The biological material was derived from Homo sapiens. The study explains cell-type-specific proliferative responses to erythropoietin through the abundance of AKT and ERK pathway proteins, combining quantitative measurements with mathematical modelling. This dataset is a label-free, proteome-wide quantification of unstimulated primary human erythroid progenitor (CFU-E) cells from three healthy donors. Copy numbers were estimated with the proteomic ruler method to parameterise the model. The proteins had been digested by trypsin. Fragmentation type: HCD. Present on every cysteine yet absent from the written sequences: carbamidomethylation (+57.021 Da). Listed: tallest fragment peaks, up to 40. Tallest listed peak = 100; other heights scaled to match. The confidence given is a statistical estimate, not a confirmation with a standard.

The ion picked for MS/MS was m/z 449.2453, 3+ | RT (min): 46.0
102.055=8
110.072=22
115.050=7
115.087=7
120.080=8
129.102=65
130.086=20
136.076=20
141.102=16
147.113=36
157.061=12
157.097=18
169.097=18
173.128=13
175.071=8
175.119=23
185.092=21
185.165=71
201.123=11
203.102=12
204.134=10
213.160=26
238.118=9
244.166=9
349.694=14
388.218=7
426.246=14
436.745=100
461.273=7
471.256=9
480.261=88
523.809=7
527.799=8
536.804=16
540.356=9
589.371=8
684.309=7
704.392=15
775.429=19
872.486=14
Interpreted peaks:
| m/z | ion |
|---|---|
| 147.11 | y1 |
| 461.27 | y4 |
| 589.37 | y5 |
| 704.39 | y6 |
| 775.43 | y7 |
| 388.22 | y7(2+) |
| 872.49 | y8 |
| 436.75 | y8(2+) |
| 480.26 | y9(2+) |
| 536.80 | y10(2+) |
| 129.10 | y1-H2O |
| 130.09 | y1-NH3 |
| 471.26 | y9-H2O(2+) |
| 527.80 | y10-H2O(2+) |
| 141.10 | PA-CO internal |
| 157.10 | SP-CO internal |
| 169.10 | PA internal |
| 173.13 | LS-CO internal |
| 185.09 | SP internal |
| 185.17 | VL-CO internal |
| 201.12 | LS internal |
| 213.16 | VL internal |
Sequence: (+43.01)-MVLSPADKTNVK 99%
Molecular formula: C57H100N16O19S; Precursor neutral mass: 1344.714 Da